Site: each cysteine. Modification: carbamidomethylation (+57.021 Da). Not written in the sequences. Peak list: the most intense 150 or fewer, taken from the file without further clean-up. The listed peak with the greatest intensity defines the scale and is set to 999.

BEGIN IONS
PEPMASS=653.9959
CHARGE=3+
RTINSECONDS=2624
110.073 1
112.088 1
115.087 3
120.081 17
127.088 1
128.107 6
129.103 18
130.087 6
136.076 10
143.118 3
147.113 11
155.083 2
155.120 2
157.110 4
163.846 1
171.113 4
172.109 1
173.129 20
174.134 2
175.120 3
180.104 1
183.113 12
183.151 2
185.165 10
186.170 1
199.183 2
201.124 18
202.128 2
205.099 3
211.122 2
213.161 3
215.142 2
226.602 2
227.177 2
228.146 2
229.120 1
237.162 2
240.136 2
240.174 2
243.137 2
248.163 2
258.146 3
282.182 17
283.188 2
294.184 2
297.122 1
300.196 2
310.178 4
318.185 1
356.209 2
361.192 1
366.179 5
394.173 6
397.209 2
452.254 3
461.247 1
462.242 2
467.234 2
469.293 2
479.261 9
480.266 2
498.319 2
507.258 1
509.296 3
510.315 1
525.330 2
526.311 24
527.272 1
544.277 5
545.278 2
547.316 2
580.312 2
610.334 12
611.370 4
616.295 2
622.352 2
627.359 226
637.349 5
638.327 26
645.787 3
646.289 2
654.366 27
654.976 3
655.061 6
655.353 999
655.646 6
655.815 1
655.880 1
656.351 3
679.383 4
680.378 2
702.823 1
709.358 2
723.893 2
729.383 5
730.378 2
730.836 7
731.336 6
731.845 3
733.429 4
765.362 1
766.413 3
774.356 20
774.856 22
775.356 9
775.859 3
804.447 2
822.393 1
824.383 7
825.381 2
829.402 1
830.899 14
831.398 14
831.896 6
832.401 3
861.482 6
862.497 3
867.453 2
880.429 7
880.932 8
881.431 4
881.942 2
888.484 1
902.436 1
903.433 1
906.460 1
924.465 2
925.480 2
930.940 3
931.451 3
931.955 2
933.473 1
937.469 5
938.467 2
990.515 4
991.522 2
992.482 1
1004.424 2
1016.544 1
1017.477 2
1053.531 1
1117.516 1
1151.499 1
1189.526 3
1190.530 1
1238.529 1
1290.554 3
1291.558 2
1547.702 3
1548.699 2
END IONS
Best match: VTVISGLTGDDRSDFSYK (very high)
Calculated monoisotopic mass: 1958.9585 Da
Error: +3.7 ppm
Share of listed intensity explained: 16%
Order not shown by the fragments: G6-L7, G9-D10, R12-D14
Matched peaks: 774.856 y14 2+ isotope | 173.129 a2 | 774.356 y14 2+ | 129.103 y1-H2O | 201.124 b2 | 120.081 immonium F | 282.182 b3-H2O | 830.899 y15 2+ | 831.398 y15 2+ isotope | 183.113 b2-H2O | 147.113 y1 | 136.076 immonium Y | 775.356 y14 2+ 2nd isotope | 880.932 y16 2+ isotope | 730.836 y13 2+ | 880.429 y16 2+ | 130.087 y1-NH3 | 731.336 y13 2+ isotope | 831.896 y15 2+ 2nd isotope | 544.277 y4 | 881.431 y16 2+ 2nd isotope | 310.178 y2 | 775.859 y14 2+ 3rd isotope | 1189.526 y10 | 832.401 y15 2+ 3rd isotope | 1290.554 y11 | 645.787 y11 2+ | 930.940 y17 2+ | 1547.702 y14 | 258.146 ISG internal | 202.128 b2 isotope | 1017.477 y8 | 397.209 y3 | 283.188 b3-H2O isotope | 240.136 ISG-H2O internal | 545.278 y4 isotope | 174.134 a2 isotope | 1291.558 y11 isotope | 646.289 y11 2+ isotope | 1548.699 y14 isotope | 300.196 b3 | 903.433 y7 isotope | 112.088 immonium R-NH3 | 822.393 y15-NH3 2+ | 765.362 y14-H2O 2+ | 1190.530 y10 isotope | 902.436 y7

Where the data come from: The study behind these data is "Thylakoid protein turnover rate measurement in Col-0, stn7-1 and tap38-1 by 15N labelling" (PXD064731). Sample source (organism): Arabidopsis thaliana. Conditions of this sample: strain: Col-0; genotype: wild type; treatment: 15N metabolic labelling. Protein cleavage by trypsin. The peptide ions were fragmented by HCD; the mass spectrometer was Orbitrap Exploris 240.